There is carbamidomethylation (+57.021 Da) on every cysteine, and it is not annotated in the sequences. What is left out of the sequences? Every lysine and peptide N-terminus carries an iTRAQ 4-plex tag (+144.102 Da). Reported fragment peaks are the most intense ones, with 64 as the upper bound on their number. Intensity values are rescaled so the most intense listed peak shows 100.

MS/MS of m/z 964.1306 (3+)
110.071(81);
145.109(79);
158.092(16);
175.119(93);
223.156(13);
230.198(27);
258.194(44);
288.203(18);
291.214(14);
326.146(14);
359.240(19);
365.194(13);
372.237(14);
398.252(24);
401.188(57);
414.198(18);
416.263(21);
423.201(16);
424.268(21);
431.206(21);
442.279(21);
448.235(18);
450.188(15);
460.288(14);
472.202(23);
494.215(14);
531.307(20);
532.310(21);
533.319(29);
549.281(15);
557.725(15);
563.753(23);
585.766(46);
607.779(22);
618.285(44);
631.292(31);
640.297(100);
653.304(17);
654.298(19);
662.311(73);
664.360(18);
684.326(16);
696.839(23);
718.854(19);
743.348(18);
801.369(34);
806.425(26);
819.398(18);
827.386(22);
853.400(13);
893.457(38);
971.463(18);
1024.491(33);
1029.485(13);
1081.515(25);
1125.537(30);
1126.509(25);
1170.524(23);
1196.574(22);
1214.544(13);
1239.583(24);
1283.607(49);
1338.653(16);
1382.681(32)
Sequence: LTTPTYGDLNHLVSATMSGVTTCLR and a calcium ion in place of two protons (+37.947 Da), position not fixed by the fragments (probable, 90%)
Observed mass: 2889.370 Da
Identified fragments: {"110.071": "immonium H", "145.109": "whole tag", "158.092": "y1-NH3", "175.119": "y1", "230.198": "a1", "258.194": "b1", "288.203": "y2", "359.240": "b2", "365.194": "internal-LNH", "431.206": "y3-NH3", "442.279": "b3-H2O", "448.235": "y3", "460.288": "b3", "549.281": "y4", "806.425": "y7", "893.457": "y8", "1024.491": "y9", "1125.537": "y10", "1126.509": "b9-H2O", "1196.574": "y11", "1283.607": "y12", "1382.681": "y13"}

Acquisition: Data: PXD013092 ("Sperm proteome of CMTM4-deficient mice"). Organism of origin: Mus musculus. Proteolytic enzyme: trypsin. For these measurements the instrument was Q Exactive.